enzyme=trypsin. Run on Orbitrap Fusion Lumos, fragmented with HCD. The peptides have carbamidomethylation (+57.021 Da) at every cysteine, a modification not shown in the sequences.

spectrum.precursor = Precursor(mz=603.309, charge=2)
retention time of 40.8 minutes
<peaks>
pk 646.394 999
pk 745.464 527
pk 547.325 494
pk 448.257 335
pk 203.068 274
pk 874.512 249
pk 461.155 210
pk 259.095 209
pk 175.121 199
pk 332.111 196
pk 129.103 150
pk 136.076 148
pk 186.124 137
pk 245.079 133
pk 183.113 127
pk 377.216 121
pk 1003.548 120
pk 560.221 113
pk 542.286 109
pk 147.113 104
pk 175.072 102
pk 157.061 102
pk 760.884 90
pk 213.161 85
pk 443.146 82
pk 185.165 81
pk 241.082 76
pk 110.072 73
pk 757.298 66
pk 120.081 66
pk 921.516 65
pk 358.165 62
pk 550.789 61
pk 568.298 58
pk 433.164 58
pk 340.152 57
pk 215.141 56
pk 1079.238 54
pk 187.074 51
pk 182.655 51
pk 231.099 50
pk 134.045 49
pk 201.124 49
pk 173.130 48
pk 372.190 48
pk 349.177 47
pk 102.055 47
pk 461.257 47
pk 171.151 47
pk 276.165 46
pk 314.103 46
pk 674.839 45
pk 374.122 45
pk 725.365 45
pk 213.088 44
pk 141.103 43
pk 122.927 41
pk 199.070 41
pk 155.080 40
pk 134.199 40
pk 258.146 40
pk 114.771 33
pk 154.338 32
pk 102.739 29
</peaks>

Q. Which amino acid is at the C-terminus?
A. R, that is, arginine.

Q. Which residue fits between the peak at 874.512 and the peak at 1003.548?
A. Between the peaks lies a gap of 129.036, matching glutamate (E), for which the residue mass is 129.043.

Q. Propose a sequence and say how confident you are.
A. SDEEVVVATTR
Reliability: 99%

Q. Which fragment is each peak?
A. 102.055 imm. E, 175.072 a2, 175.121 y1, 203.068 b2, 231.099 int. EE-CO, 241.082 int. EE-H2O, 245.079 int. DE, 259.095 int. EE, 276.165 y2, 314.103 b3-H2O, 332.111 b3, 340.152 int. EEV-H2O, 358.165 int. EEV, 374.122 int. DEE, 377.216 y3, 433.164 a4, 443.146 b4-H2O, 448.257 y4, 461.155 b4, 547.325 y5, 550.789 y10-H2O(2+), 560.221 b5, 646.394 y6, 745.464 y7, 874.512 y8, 1003.548 y9

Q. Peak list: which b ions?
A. b2, b3, b4 and b5.

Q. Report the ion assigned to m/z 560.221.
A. That peak, m/z 560.221, is b5: the first 5 residues (SDEEV), charge 1+.

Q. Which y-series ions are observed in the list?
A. y1, y2, y3, y4, y5, y6, y7, y8 and y9.